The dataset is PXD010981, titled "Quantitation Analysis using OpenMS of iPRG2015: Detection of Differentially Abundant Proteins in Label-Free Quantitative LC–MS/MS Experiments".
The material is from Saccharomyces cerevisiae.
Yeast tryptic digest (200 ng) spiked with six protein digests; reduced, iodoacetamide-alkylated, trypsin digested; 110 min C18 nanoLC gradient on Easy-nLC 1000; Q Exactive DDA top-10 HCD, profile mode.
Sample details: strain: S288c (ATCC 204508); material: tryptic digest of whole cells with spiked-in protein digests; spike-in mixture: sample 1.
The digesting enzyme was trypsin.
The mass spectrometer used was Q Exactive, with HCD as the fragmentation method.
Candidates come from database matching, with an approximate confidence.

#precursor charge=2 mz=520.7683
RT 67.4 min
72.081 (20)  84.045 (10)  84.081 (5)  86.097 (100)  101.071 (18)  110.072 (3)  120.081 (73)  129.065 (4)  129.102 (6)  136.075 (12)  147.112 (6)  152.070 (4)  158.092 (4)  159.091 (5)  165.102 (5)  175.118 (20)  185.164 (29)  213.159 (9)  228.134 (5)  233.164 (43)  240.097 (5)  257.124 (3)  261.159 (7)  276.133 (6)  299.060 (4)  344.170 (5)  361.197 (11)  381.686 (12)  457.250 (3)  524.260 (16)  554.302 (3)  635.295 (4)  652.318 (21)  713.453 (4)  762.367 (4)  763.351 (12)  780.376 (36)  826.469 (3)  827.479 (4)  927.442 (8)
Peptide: LFQQYWR
ID confidence: 99%
Monoisotopic mass: 1039.5240 Da | Error: -1.8 ppm | Matched intensity: 75% | Bond coverage: 6 of 6 | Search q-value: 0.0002 | Precursor neutral mass: 1039.522 Da | Order not shown by the fragments: none
Ions assigned: 84.045 [imm(Q-NH3)]; 86.097 [imm(L/I)]; 101.071 [imm(Q)]; 120.081 [imm(F)]; 136.075 [imm(Y)]; 158.092 [y1-NH3]; 159.091 [imm(W)]; 175.118 [y1]; 233.164 [a2]; 257.124 [internal QQ]; 261.159 [b2]; 276.133 [internal FQ]; 344.170 [y2-NH3]; 361.197 [y2]; 524.260 [y3]; 635.295 [y4-NH3]; 652.318 [y4]; 763.351 [y5-NH3]; 780.376 [y5]; 927.442 [y6]